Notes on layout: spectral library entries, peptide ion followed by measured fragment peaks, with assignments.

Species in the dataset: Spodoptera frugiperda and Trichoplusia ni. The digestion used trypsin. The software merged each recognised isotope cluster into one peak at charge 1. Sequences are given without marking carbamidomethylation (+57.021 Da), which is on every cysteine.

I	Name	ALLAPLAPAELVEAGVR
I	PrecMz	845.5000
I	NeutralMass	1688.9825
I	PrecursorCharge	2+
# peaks
120.08; 7.6 | 141.10; 7.2 internal AP-CO | 157.13; 27.3 a2 | 169.10; 12.9 internal AP | 175.12; 12.3 y1 | 183.15; 31.5 internal PL-CO | 185.13; 76.0 b2 | 187.11; 12.0 | 211.14; 43.2 internal PL | 213.09; 6.2 |
215.14; 11.0 internal EL-CO | 243.13; 9.1 internal EL | 253.19; 16.2 | 256.16; 10.6 | 270.11; 12.0 | 282.18; 43.0 internal LAP | 298.14; 7.3 internal PAE | 298.21; 71.2 b3 | 324.22; 9.0 | 326.20; 5.9 |
327.13; 6.7 | 353.22; 14.2 internal APLA | 369.25; 10.1 b4 | 373.22; 12.3 | 402.24; 14.3 y4 | 411.22; 7.5 internal PAEL | 444.26; 8.6 | 466.30; 9.3 b5 | 557.34; 8.1 | 670.42; 7.3 |
743.44; 10.3 y7 | 840.53; 15.6 | 1040.57; 100.0 y10 | 1050.67; 7.2 | 1107.69; 11.3 | 1111.61; 27.6 y11 | 1224.69; 8.0 y12 | 1321.74; 82.9 y13 | 1376.79; 26.1 | 1392.78; 6.8 y14
Match confidence: 99%

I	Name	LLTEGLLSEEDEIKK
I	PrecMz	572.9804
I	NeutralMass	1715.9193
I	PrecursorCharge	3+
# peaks
110.07; 38.7 | 120.08; 100.0 | 129.10; 62.9 y1-H2O | 130.09; 23.8 y1-NH3 | 136.08; 39.7 | 143.12; 11.0 | 147.11; 37.0 y1 | 173.13; 21.0 | 174.05; 17.4 | 175.12; 27.1 |
187.14; 20.5 | 191.12; 15.6 | 197.13; 14.6 | 199.18; 93.8 a2 | 201.12; 31.2 | 202.05; 13.1 | 203.10; 26.6 | 215.14; 23.7 | 227.18; 27.6 b2 | 229.12; 12.8 |
231.10; 29.1 | 235.12; 11.3 | 242.15; 12.2 | 245.08; 11.1 | 251.12; 16.1 | 258.14; 14.4 | 275.21; 22.8 y2 | 288.12; 47.1 internal TEG | 312.15; 19.2 | 373.21; 14.2 |
383.19; 10.9 | 401.21; 16.2 internal LTEG | 616.32; 18.5 | 639.33; 12.3 | 761.40; 18.7 y6 | 890.44; 13.6 y7 | 928.44; 17.4 | 977.48; 62.8 y8 | 1090.56; 34.0 y9 | 1260.67; 14.5 y11
Match confidence: 99%

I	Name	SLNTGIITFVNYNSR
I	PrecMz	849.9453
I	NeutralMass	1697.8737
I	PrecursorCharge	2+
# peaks
110.07; 14.0 | 120.08; 61.5 imm(F) | 129.10; 23.2 | 136.08; 16.3 imm(Y) | 147.11; 15.9 | 173.13; 33.6 a2 | 174.05; 11.8 | 175.12; 45.3 y1 | 201.12; 25.3 b2 | 216.10; 29.4 internal NT |
217.10; 12.0 | 228.13; 14.0 internal LN | 234.12; 87.5 | 248.16; 14.0 | 262.12; 63.1 | 273.12; 15.7 internal NTG | 316.17; 11.4 | 354.18; 54.3 | 375.20; 24.8 | 376.19; 11.6 y3 |
455.23; 13.0 b5-H2O | 490.23; 13.2 | 532.20; 12.2 | 539.28; 13.9 | 598.25; 20.1 | 653.30; 22.8 y5 | 752.37; 21.4 y6 | 826.35; 15.0 | 899.44; 34.6 y7 | 982.45; 30.2 |
1000.48; 79.3 y8 | 1053.48; 12.3 | 1110.50; 61.1 | 1113.57; 100.0 y9 | 1153.64; 12.6 | 1209.58; 23.9 | 1226.65; 15.2 y10 | 1283.68; 35.8 y11 | 1324.60; 34.3 | 1384.73; 14.3 y12
Match confidence: 99%

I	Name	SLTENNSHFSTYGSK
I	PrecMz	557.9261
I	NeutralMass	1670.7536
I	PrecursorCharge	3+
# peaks
110.07; 16.9 imm(H) | 120.08; 3.3 imm(F) | 128.11; 4.5 | 129.10; 18.2 y1-H2O | 130.09; 11.0 y1-NH3 | 136.08; 12.1 imm(Y) | 147.11; 15.5 y1 | 157.13; 10.7 | 173.13; 100.0 a2 | 180.10; 3.3 |
185.09; 3.1 | 185.13; 5.8 | 185.16; 3.4 | 187.14; 5.3 | 199.18; 6.2 | 201.12; 13.4 b2 | 203.10; 10.0 internal TE-CO | 204.13; 4.4 | 216.13; 3.0 y2-H2O | 231.10; 7.1 internal TE |
234.14; 7.0 y2 | 247.11; 3.7 internal TY-H2O | 265.12; 4.5 internal TY | 291.17; 11.7 y3 | 454.23; 5.4 y4 | 489.25; 4.7 | 555.28; 3.0 y5 | 642.31; 9.8 y6 | 669.26; 3.3 | 685.40; 3.3 |
752.29; 3.1 | 789.38; 13.0 y7 | 816.29; 3.4 | 865.37; 3.1 b8-H2O | 903.48; 6.5 | 926.44; 10.3 y8 | 1224.53; 4.5 y11-NH3 | 1241.56; 5.6 y11 | 1454.62; 3.0 y13-NH3 | 1471.64; 5.1 y13
Match confidence: 99%